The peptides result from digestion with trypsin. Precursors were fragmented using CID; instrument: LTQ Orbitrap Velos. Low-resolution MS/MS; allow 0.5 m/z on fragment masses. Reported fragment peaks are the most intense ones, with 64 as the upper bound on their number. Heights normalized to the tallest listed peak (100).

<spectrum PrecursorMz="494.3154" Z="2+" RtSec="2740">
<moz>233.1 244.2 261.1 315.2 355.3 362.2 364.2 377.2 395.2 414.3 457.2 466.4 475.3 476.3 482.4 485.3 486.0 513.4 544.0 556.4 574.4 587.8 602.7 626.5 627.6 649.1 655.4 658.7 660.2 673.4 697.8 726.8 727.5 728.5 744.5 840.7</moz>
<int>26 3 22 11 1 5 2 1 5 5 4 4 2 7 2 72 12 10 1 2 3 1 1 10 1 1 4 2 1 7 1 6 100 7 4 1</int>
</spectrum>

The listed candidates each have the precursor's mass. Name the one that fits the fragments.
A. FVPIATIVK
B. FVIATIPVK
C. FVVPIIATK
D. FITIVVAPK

Answer: D
Count the b and y ions that match: 2 for A, 2 for B, 2 for C and 14 for D.

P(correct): 99%
Annotated peaks:
- y2, 244.2
- y3, 315.2
- y4, 414.3
- y5, 513.4
- y6, 626.5
- y7, 727.5
- y7++, 364.2
- b2, 261.1
- b3, 362.2
- b4, 475.3
- b5, 574.4
- b6, 673.4
- b7, 744.5
- b5-H2O, 556.4
- b6-H2O, 655.4
- a2, 233.1
- parent-H2O++, 485.3
- y6 M+1, 627.6
- y7 M+1, 728.5